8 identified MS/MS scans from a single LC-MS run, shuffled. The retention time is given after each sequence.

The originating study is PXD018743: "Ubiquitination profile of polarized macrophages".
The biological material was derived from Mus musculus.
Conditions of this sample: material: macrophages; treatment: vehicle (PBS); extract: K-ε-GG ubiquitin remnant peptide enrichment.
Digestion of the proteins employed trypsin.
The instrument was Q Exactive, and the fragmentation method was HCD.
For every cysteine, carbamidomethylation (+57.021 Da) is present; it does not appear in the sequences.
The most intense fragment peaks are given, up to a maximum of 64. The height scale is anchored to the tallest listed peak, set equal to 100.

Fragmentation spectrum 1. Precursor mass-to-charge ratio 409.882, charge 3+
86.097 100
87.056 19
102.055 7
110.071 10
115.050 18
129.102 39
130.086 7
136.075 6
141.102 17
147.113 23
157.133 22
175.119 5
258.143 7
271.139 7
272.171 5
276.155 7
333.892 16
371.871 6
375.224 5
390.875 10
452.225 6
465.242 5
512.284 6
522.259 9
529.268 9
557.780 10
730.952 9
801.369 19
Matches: {"LAK(gg)SSDHVEK": "99%"}
Explained peaks:
86.097 100 imm(L/I)
87.056 19 ?
102.055 7 imm(E)
110.071 10 imm(H)
115.050 18 ?
129.102 39 y1-H2O
130.086 7 y1-NH3
136.075 6 ?
141.102 17 ?
147.113 23 y1
157.133 22 a2
175.119 5 ?
258.143 7 y2-H2O
271.139 7 ?
272.171 5 ?
276.155 7 y2
333.892 16 ?
371.871 6 ?
375.224 5 y3
390.875 10 ?
452.225 6 ?
465.242 5 ?
512.284 6 y4
522.259 9 y8²⁺
529.268 9 ?
557.780 10 y9²⁺
730.952 9 ?
801.369 19 y7
tR = 16.4 min

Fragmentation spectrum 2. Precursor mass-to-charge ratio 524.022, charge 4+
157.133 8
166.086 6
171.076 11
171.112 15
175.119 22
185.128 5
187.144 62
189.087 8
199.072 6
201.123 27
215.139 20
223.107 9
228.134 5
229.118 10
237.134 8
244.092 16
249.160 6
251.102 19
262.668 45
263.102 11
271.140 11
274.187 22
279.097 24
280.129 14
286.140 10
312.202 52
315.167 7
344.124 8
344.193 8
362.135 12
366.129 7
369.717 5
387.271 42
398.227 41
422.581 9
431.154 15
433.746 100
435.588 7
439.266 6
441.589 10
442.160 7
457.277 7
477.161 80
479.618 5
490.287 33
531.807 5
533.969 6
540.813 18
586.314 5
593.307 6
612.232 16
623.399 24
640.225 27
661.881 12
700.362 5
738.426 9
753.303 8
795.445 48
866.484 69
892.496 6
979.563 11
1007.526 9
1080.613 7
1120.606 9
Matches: {"ESYDYLK(gg)TLAGDVHIVR": "99%"}
Explained peaks:
157.133 8 LA-CO internal
166.086 6 ?
171.076 11 ?
171.112 15 ?
175.119 22 y1
185.128 5 LA internal
187.144 62 TL-CO internal
189.087 8 a2
199.072 6 b2-H2O
201.123 27 ?
215.139 20 TL internal
223.107 9 SY-CO internal
228.134 5 ?
229.118 10 ?
237.134 8 VH internal
244.092 16 AGD internal
249.160 6 ?
251.102 19 SY internal
262.668 45 y4²⁺
263.102 11 ?
271.140 11 ?
274.187 22 y2
279.097 24 YD internal
280.129 14 ?
286.140 10 ?
312.202 52 y5²⁺
315.167 7 ?
344.124 8 ?
344.193 8 K(gg)T internal
362.135 12 b3-H2O
366.129 7 SYD internal
369.717 5 y6²⁺
387.271 42 y3
398.227 41 y7²⁺
422.581 9 ?
431.154 15 ?
433.746 100 y8²⁺
435.588 7 ?
439.266 6 LK(gg)T-H2O internal
441.589 10 y11³⁺
442.160 7 YDY internal
457.277 7 LK(gg)T internal
477.161 80 b4-H2O
479.618 5 ?
490.287 33 y9²⁺
531.807 5 y10-H2O²⁺
533.969 6 ?
540.813 18 y10²⁺
586.314 5 ?
593.307 6 ?
612.232 16 ?
623.399 24 y5
640.225 27 b5-H2O
661.881 12 y11²⁺
700.362 5 ?
738.426 9 y6
753.303 8 b6-H2O
795.445 48 y7
866.484 69 y8
892.496 6 ?
979.563 11 y9
1007.526 9 ?
1080.613 7 y10
1120.606 9 ?
tR = 68.3 min

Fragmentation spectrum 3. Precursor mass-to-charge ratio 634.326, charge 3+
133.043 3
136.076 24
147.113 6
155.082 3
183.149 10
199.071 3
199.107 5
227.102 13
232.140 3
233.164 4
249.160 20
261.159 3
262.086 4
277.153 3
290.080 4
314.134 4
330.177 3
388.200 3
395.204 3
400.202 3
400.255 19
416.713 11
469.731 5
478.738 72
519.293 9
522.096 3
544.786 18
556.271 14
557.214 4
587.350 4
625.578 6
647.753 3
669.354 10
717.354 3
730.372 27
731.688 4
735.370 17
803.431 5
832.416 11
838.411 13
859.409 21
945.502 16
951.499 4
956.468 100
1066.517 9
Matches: {"YLK(gg)SEPIPESNEGPVK": "99%"}
Explained peaks:
133.043 3 ?
136.076 24 imm(Y)
147.113 6 y1
155.082 3 GP internal
183.149 10 ?
199.071 3 ?
199.107 5 EP-CO internal
227.102 13 EP internal
232.140 3 ?
233.164 4 ?
249.160 20 a2
261.159 3 ?
262.086 4 ?
277.153 3 b2
290.080 4 ?
314.134 4 SEP internal
330.177 3 K(gg)S internal
388.200 3 ?
395.204 3 ?
400.202 3 ?
400.255 19 y4
416.713 11 b6²⁺
469.731 5 y9-H2O²⁺
478.738 72 y9²⁺
519.293 9 b3
522.096 3 ?
544.786 18 ?
556.271 14 K(gg)SEP internal
557.214 4 ?
587.350 4 ?
625.578 6 ?
647.753 3 ?
669.354 10 ?
717.354 3 b5-H2O
730.372 27 y7
731.688 4 ?
735.370 17 b5
803.431 5 ?
832.416 11 b6
838.411 13 ?
859.409 21 y8
945.502 16 b7
951.499 4 ?
956.468 100 y9
1066.517 9 ?
tR = 39.4 min

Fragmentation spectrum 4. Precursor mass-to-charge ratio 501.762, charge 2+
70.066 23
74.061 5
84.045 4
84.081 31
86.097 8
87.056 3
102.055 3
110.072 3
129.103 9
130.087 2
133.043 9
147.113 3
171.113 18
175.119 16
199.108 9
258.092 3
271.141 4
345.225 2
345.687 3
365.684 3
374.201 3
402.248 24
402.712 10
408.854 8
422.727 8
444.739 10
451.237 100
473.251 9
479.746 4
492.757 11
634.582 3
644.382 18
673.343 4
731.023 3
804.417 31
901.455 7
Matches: {"TPCK(gg)GGIR": "99%"}
Explained peaks:
70.066 23 imm(P)
74.061 5 a1
84.045 4 ?
84.081 31 ?
86.097 8 imm(L/I)
87.056 3 ?
102.055 3 ?
110.072 3 ?
129.103 9 ?
130.087 2 ?
133.043 9 imm(C(cam))
147.113 3 ?
171.113 18 a2
175.119 16 y1
199.108 9 b2
258.092 3 PC internal
271.141 4 ?
345.225 2 y3
345.687 3 ?
365.684 3 ?
374.201 3 ?
402.248 24 y4
402.712 10 y6²⁺
408.854 8 ?
422.727 8 ?
444.739 10 ?
451.237 100 y7²⁺
473.251 9 ?
479.746 4 ?
492.757 11 p-H2O²⁺
634.582 3 ?
644.382 18 y5
673.343 4 ?
731.023 3 ?
804.417 31 y6
901.455 7 ?
tR = 18.3 min

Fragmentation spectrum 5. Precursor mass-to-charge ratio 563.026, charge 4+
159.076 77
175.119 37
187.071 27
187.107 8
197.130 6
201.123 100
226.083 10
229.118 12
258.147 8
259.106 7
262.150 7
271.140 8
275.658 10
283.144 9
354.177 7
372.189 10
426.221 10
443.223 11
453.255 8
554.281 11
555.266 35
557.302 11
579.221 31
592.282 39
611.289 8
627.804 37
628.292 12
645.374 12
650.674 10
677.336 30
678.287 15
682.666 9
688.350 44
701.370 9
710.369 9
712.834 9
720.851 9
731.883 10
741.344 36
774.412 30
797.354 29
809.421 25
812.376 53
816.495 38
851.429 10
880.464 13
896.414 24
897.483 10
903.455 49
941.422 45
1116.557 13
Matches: {"DANGRPDAVVAK(gg)EAWENHR": "99%"}
Explained peaks:
159.076 77 a2
175.119 37 y1
187.071 27 b2
187.107 8 ?
197.130 6 ?
201.123 100 ?
226.083 10 ?
229.118 12 ?
258.147 8 ?
259.106 7 ?
262.150 7 ?
271.140 8 ?
275.658 10 ?
283.144 9 ?
354.177 7 K(gg)E-H2O internal
372.189 10 K(gg)E internal
426.221 10 y3
443.223 11 AK(gg)E internal
453.255 8 ?
554.281 11 ?
555.266 35 y4
557.302 11 ?
579.221 31 ?
592.282 39 y8²⁺
611.289 8 b6
627.804 37 y9²⁺
628.292 12 ?
645.374 12 ?
650.674 10 ?
677.336 30 y10²⁺
678.287 15 ?
682.666 9 ?
688.350 44 y17³⁺
701.370 9 ?
710.369 9 ?
712.834 9 ?
720.851 9 ?
731.883 10 ?
741.344 36 y5
774.412 30 ?
797.354 29 b8
809.421 25 ?
812.376 53 y6
816.495 38 ?
851.429 10 ?
880.464 13 ?
896.414 24 b9
897.483 10 ?
903.455 49 ?
941.422 45 y7
1116.557 13 ?
tR = 41.0 min

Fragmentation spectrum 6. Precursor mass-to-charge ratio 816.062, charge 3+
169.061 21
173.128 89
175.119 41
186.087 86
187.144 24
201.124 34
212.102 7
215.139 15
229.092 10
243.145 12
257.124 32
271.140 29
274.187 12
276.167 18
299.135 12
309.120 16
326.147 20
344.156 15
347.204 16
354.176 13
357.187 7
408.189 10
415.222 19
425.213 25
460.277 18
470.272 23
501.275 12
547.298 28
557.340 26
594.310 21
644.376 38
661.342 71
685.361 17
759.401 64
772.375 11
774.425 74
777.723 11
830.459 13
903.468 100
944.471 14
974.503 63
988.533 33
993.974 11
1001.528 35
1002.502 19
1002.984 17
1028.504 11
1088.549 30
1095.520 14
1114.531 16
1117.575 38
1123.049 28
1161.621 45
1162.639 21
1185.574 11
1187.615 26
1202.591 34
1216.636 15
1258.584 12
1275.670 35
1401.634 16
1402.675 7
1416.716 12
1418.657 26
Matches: {"ANASVK(gg)NTQSENNAELNSWVR": "99%"}
Explained peaks:
169.061 21 b2-NH3
173.128 89 ?
175.119 41 y1
186.087 86 b2
187.144 24 ?
201.124 34 ?
212.102 7 ?
215.139 15 ?
229.092 10 NN internal
243.145 12 ?
257.124 32 b3
271.140 29 ?
274.187 12 y2
276.167 18 ?
299.135 12 ?
309.120 16 ?
326.147 20 b4-H2O
344.156 15 b4
347.204 16 ?
354.176 13 ?
357.187 7 K(gg)N internal
408.189 10 ?
415.222 19 ?
425.213 25 b5-H2O
460.277 18 ?
470.272 23 ?
501.275 12 ?
547.298 28 y4
557.340 26 ?
594.310 21 ?
644.376 38 ?
661.342 71 y5
685.361 17 b6
759.401 64 ?
772.375 11 ?
774.425 74 y6
777.723 11 ?
830.459 13 ?
903.468 100 y7
944.471 14 ?
974.503 63 y8
988.533 33 ?
993.974 11 ?
1001.528 35 ?
1002.502 19 ?
1002.984 17 ?
1028.504 11 b9
1088.549 30 y9
1095.520 14 y18²⁺
1114.531 16 ?
1117.575 38 ?
1123.049 28 ?
1161.621 45 ?
1162.639 21 ?
1185.574 11 y10-NH3
1187.615 26 ?
1202.591 34 y10
1216.636 15 ?
1258.584 12 ?
1275.670 35 ?
1401.634 16 y12-NH3
1402.675 7 ?
1416.716 12 ?
1418.657 26 y12
tR = 47.6 min

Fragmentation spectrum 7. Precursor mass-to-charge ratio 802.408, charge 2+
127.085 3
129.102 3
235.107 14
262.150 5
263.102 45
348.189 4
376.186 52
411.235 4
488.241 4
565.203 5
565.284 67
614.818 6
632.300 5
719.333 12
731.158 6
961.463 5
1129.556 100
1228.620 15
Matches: {"DFIVPAK(gg)SGSPESR": "99%"}
Explained peaks:
127.085 3 ?
129.102 3 ?
235.107 14 a2
262.150 5 y2
263.102 45 b2
348.189 4 a3
376.186 52 b3
411.235 4 PAK(gg) internal
488.241 4 y4
565.203 5 ?
565.284 67 y10²⁺
614.818 6 y11²⁺
632.300 5 y6
719.333 12 y7
731.158 6 ?
961.463 5 y8
1129.556 100 y10
1228.620 15 y11
tR = 41.7 min

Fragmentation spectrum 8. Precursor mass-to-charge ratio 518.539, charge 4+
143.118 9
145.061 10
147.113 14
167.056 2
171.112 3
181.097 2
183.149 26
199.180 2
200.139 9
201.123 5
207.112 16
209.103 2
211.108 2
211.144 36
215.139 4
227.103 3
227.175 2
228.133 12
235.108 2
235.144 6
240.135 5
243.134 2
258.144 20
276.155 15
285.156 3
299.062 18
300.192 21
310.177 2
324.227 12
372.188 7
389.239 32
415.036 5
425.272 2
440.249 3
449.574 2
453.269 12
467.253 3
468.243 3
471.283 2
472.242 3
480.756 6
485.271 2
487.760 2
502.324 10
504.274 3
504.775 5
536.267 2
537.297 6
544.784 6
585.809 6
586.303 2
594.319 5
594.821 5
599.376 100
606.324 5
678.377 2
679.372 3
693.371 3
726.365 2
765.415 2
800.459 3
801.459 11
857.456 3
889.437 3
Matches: {"SGLNIAHFK(gg)QYVPIIEK": "99%"}
Explained peaks:
143.118 9 GL-CO internal
145.061 10 b2
147.113 14 y1
167.056 2 ?
171.112 3 GL internal
181.097 2 ?
183.149 26 PI-CO internal
199.180 2 II-CO internal
200.139 9 LN-CO internal
201.123 5 ?
207.112 16 ?
209.103 2 AH internal
211.108 2 ?
211.144 36 PI internal
215.139 4 IE-CO internal
227.103 3 ?
227.175 2 II internal
228.133 12 LN internal
235.108 2 ?
235.144 6 ?
240.135 5 b3-H2O
243.134 2 IE internal
258.144 20 b3
276.155 15 y2
285.156 3 GLN internal
299.062 18 ?
300.192 21 y5²⁺
310.177 2 ?
324.227 12 PII internal
372.188 7 b4
389.239 32 y3
415.036 5 ?
425.272 2 ?
440.249 3 ?
449.574 2 ?
453.269 12 PIIE internal
467.253 3 ?
468.243 3 b5-NH3
471.283 2 ?
472.242 3 ?
480.756 6 ?
485.271 2 b5
487.760 2 ?
502.324 10 y4
504.274 3 ?
504.775 5 ?
536.267 2 ?
537.297 6 ?
544.784 6 ?
585.809 6 ?
586.303 2 ?
594.319 5 ?
594.821 5 ?
599.376 100 y5
606.324 5 ?
678.377 2 ?
679.372 3 ?
693.371 3 b7
726.365 2 ?
765.415 2 ?
800.459 3 ?
801.459 11 ?
857.456 3 ?
889.437 3 ?
tR = 66.1 min